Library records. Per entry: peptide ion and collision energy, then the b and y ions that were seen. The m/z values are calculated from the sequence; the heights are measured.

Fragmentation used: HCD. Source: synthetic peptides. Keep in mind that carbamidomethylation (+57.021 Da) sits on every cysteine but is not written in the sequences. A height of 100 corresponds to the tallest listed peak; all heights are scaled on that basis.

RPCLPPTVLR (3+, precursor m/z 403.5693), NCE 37
(175.119, 79) = y1; (207.600, 53) = b3^2; (254.161, 28) = b2; (288.203, 22) = y2; (293.190, 10) = y5^2; (341.716, 7) = y6^2; (387.271, 17) = y3; (414.192, 100) = b3; (488.319, 33) = y4; (527.276, 70) = b4
(585.372, 98) = y5; (682.425, 21) = y6

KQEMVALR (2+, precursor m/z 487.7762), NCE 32
(175.119, 20) = y1; (257.161, 8) = b2; (288.203, 4) = y2; (359.240, 16) = y3; (386.203, 3) = b3; (458.309, 15) = y4; (589.349, 36) = y5; (616.312, 3) = b5; (687.349, 2) = b6; (718.392, 99) = y6
(800.433, 1) = b7; (846.450, 100) = y7

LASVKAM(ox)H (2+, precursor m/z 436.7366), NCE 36
(156.077, 100) = y1; (185.128, 60) = b2; (251.626, 23) = y4^2; (272.160, 20) = b3; (303.112, 25) = y2; (344.676, 14) = y6^2; (374.149, 52) = y3; (380.195, 17) = y7^2; (502.244, 47) = y4; (601.313, 20) = y5
(688.345, 38) = y6; (759.382, 20) = y7

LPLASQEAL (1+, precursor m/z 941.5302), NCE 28
(132.102, 2) = y1; (203.139, 3) = y2; (211.144, 32) = b2; (324.228, 26) = b3; (332.182, 6) = y3; (395.265, 57) = b4; (460.240, 9) = y4; (482.297, 30) = b5; (547.272, 10) = y5; (610.356, 47) = b6
(618.309, 10) = y6; (731.393, 4) = y7; (739.398, 100) = b7; (810.436, 80) = b8; (828.446, 40) = y8

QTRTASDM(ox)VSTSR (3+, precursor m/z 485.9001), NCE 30
(175.119, 5) = y1; (225.619, 2) = y4^2; (262.151, 4) = y2; (275.153, 1) = y5^2; (348.671, 2) = y6^2; (363.199, 17) = y3; (380.683, 8) = b7^2; (450.231, 100) = y4; (454.201, 8) = b8^2; (549.299, 36) = y5
(558.299, 3) = b5; (613.793, 3) = y11^2; (645.331, 4) = b6; (664.317, 4) = y12^2; (696.334, 3) = y6; (760.358, 24) = b7; (907.394, 12) = b8

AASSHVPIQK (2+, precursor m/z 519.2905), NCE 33
(143.081, 24) = b2; (147.113, 40) = y1; (230.114, 6) = b3; (275.171, 20) = y2; (325.666, 4) = b7^2; (361.221, 18) = y6^2; (382.208, 3) = b8^2; (388.255, 3) = y3; (404.737, 12) = y7^2; (448.253, 26) = y8^2
(454.204, 26) = b5; (483.772, 18) = y9^2; (485.308, 100) = y4; (553.273, 86) = b6; (584.377, 26) = y5; (650.326, 12) = b7; (721.436, 21) = y6; (763.410, 39) = b8; (808.468, 8) = y7; (891.468, 14) = b9
(895.500, 14) = y8

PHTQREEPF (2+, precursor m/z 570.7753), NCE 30
(166.086, 6) = y1; (235.119, 98) = b2; (263.139, 61) = y2; (439.709, 33) = b7^2; (488.236, 12) = b8^2; (522.249, 75) = y8^2; (805.384, 11) = y6; (878.411, 52) = b7; (906.432, 100) = y7; (1043.490, 13) = y8

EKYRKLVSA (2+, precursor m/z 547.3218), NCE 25
(177.087, 23) = y2; (258.145, 2) = b2; (276.155, 9) = y3; (409.748, 5) = b6^2; (421.208, 1) = b3; (459.282, 100) = b7^2; (482.801, 22) = y8^2; (502.798, 50) = b8^2; (517.334, 2) = y5; (577.309, 3) = b4
(673.436, 4) = y6; (705.404, 6) = b5; (818.488, 14) = b6; (836.499, 20) = y7; (917.557, 18) = b7

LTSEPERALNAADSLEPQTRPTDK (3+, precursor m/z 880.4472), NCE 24
(471.754, 50) = y8^2; (636.333, 17) = y11^2; (728.357, 17) = b14^2; (849.421, 17) = b16^2; (942.500, 100) = y8; (1071.543, 33) = y9

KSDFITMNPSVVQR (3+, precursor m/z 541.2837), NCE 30
(175.119, 11) = y1; (296.160, 1) = b5^2; (303.178, 10) = y2; (331.161, 4) = b3; (343.203, 78) = y6^2; (346.684, 5) = b6^2; (400.225, 4) = y7^2; (402.246, 36) = y3; (469.226, 2) = b8^2; (478.230, 10) = b4
(501.314, 43) = y4; (561.268, 3) = b10^2; (588.346, 44) = y5; (591.314, 26) = b5; (646.345, 2) = y11^2; (685.399, 100) = y6; (692.361, 37) = b6; (799.442, 16) = y7; (823.402, 26) = b7; (930.483, 3) = y8
(937.445, 15) = b8

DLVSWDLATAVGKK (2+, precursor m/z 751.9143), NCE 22
(147.113, 12) = y1; (229.118, 99) = b2; (275.208, 3) = y2; (328.187, 61) = b3; (332.229, 34) = y3; (415.219, 32) = b4; (431.298, 10) = y4; (502.335, 11) = y5; (544.809, 8) = y10^2; (588.325, 92) = y11^2
(601.298, 4) = b5; (603.382, 20) = y6; (637.859, 100) = y12^2; (674.420, 27) = y7; (694.401, 27) = y13^2; (716.325, 17) = b6; (787.504, 29) = y8; (829.409, 6) = b7; (900.446, 6) = b8; (902.531, 54) = y9
(1001.494, 3) = b9; (1072.531, 2) = b10; (1088.610, 34) = y10; (1171.599, 5) = b11; (1175.642, 85) = y11; (1274.710, 11) = y12; (1356.716, 2) = b13

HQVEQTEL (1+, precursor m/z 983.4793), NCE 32
(266.125, 100) = b2; (365.193, 50) = b3; (494.236, 36) = b4; (622.294, 26) = b5; (723.342, 12) = b6; (852.385, 16) = b7